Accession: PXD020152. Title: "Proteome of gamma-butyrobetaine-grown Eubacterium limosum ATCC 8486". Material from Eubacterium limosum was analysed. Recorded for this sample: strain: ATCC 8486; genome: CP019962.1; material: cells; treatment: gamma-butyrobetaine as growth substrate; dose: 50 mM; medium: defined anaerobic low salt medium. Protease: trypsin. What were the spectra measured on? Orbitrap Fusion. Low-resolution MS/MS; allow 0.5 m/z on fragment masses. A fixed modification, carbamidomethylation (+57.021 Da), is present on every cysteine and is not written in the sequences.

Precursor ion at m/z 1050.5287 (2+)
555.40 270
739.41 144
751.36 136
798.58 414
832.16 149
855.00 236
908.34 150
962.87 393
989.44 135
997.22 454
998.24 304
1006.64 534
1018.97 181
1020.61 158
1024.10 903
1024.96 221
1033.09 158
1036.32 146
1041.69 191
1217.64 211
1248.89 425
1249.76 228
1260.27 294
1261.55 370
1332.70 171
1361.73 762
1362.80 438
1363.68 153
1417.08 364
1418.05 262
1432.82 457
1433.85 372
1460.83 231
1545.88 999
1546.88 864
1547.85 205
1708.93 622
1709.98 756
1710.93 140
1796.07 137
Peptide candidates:
- LPEDVTLDHLDIALYSQSA - near certain
Modifications: none
Chemical formula: C93H146N22O33
Calculated monoisotopic mass: 2099.0423 Da
Share of listed intensity explained: 51%
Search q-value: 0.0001
Protein: Fur family transcriptional regulator (B2M23_10235, A0A0U3G785)
Position in protein: 121-139
Taxon: Eubacterium limosum
Neutral mass: 2099.043 Da
Explained peaks: 1545.88 (b14), 1546.88 (y14), 1361.73 (b12), 1709.98 (b15 isotope), 1708.93 (b15), 1432.82 (b13), 1362.80 (b12 isotope), 1433.85 (b13 isotope), 555.40 (y5), 855.00 (b15^2), 1217.64 (y11), 1547.85 (y14 isotope), 1041.69 (precursor-18^2), 1332.70 (y12), 1020.61 (b9), 739.41 (y7), 1796.07 (b16)